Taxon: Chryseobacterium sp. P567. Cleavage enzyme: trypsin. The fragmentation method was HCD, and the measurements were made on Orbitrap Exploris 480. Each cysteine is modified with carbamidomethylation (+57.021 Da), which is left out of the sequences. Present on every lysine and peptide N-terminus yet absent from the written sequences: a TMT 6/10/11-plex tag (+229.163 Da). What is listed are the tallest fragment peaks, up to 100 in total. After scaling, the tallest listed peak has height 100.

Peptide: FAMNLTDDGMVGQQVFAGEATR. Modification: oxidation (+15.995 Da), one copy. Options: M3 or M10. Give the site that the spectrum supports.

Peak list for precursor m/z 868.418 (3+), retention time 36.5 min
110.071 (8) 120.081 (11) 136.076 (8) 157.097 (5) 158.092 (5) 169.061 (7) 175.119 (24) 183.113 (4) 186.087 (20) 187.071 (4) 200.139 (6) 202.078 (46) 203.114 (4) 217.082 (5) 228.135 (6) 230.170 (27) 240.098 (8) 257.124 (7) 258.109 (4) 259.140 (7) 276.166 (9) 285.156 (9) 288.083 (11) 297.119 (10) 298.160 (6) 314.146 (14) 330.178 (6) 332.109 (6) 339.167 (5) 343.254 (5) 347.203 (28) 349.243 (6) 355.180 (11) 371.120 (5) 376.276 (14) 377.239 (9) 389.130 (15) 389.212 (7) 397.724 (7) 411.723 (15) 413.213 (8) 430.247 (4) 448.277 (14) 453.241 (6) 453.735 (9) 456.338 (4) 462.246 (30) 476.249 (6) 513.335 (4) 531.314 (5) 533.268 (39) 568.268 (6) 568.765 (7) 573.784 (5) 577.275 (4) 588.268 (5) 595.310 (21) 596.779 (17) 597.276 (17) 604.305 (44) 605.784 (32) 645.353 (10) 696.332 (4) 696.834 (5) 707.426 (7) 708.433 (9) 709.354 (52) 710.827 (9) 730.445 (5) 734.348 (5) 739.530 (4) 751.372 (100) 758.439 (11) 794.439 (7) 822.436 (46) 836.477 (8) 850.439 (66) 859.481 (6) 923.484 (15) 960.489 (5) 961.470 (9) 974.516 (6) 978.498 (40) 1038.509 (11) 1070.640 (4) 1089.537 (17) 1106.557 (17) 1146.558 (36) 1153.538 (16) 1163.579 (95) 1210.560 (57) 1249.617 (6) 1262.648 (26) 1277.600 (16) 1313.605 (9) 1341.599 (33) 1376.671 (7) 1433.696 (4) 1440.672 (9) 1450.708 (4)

The ion evidence from b4 at 709.354, b5 at 822.436 and b9 at 1210.560 matches a modified M3 and not a modification on M10. Site = M3; peptide = FAM(+15.99)NLTDDGMVGQQVFAGEATR.

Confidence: 99%
Fragment ions:
120.08	F immonium
157.10	int VG
158.09	y1-NH3
169.06	int GE-H2O
175.12	y1
186.09	int GQ
187.07	int GE
200.14	int NL-CO
217.08	int TD
228.14	int NL
230.17	cleaved tag
240.10	int AGE-H2O
257.12	int QQ
258.11	int AGE
259.14	y2-NH3
276.17	y2
285.16	int VGQ
288.08	int DDG
314.15	int GQQ
330.18	y3-NH3
332.11	int TDD
347.20	y3
349.24	a1
377.24	b1
389.13	int TDDG
413.21	int VGQQ
448.28	b2
476.25	y4
531.31	b3-CH4SO
533.27	y5
573.78	y11-NH3++
595.31	b3
604.31	y6
645.35	b4-CH4SO
709.35	b4
734.35	y7-NH3
751.37	y7
758.44	b5-CH4SO
794.44	a5
822.44	b5
850.44	y8
859.48	b6-CH4SO
923.48	b6
960.49	y9-H2O
961.47	y9-NH3
974.52	b7-CH4SO
978.50	y9
1038.51	b7
1089.54	y10-NH3
1106.56	y10
1146.56	y11-NH3
1153.54	b8
1163.58	y11
1210.56	b9
1262.65	y12
1277.60	b10-CH4SO
1313.61	a10
1341.60	b10
1376.67	y13-NH3
1433.70	b12-CH4SO
1440.67	b11
1450.71	y14